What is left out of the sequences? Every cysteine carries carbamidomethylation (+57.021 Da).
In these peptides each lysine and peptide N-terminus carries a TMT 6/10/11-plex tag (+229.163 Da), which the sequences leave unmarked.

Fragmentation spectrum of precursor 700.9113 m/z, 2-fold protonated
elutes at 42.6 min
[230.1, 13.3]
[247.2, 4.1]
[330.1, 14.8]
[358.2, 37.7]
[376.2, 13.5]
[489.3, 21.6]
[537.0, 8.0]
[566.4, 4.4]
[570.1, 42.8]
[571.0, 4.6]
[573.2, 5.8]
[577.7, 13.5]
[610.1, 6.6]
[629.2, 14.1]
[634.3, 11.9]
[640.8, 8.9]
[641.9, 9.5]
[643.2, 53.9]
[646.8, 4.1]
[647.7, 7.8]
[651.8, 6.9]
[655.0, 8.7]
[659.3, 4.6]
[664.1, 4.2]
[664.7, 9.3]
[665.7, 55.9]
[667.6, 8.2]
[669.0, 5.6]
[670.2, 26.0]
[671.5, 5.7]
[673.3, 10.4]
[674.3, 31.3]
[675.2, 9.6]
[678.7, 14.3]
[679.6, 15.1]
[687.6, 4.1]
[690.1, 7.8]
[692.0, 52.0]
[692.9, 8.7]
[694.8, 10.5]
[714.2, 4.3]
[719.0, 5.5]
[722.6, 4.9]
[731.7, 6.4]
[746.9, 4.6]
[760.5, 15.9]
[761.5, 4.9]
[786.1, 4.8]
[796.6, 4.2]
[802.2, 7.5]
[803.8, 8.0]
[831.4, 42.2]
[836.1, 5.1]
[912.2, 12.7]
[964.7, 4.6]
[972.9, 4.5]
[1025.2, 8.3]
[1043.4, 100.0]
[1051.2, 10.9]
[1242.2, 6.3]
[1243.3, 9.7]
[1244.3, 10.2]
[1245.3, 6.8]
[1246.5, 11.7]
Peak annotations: y_1 = 376.2, y_2 = 489.3, y_5 = 831.4, y_7 = 1043.4, b_1 = 358.2, b_3 = 570.1, b_6 = 912.2, y_4-H2O = 714.2, a_1 = 330.1, parent-H2O++ = 692.0, b_3 M+1 = 571.0
Peptide call: QPDVNELK
Posterior probability: 90%
PTMs: only the fixed ones | Formula: C56[13C]8H107N13[15N]2O19 | Explained intensity: 38% | Cleavages seen: 4 of 7 | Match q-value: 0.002 | Observed mass: 1399.808 Da | Order not shown by the fragments: P2-D3, V4-E6

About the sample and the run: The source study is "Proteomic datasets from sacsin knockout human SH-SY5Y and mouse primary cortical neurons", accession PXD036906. This sample is of Mus musculus origin. The peptides result from digestion with trypsin. The technique used to fragment the peptides was CID. Fragment tolerance: 0.5 m/z.